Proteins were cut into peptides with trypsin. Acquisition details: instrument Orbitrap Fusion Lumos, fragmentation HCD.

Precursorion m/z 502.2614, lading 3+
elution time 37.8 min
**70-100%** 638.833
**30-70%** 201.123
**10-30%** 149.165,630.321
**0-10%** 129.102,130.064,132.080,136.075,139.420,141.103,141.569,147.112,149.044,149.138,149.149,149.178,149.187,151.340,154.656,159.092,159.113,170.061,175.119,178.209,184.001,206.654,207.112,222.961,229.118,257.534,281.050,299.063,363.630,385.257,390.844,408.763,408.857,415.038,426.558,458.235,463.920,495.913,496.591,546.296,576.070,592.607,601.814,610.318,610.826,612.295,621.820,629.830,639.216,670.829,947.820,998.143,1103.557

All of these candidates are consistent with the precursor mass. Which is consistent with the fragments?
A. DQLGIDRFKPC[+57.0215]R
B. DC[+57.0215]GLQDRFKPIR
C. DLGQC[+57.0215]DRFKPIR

Answer: C (DLGQC[+57.0215]DRFKPIR).

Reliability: 99%
Peak identities:
y1	175.119
y3	385.257
y6++	408.763
y8++	546.296
y9++	610.318
y10++	638.833
y11+++	463.920
b2	229.118
y9-NH3++	601.814
y10-H2O++	629.830
y10-NH3++	630.321
a2	201.123
precursor-NH3+++	496.591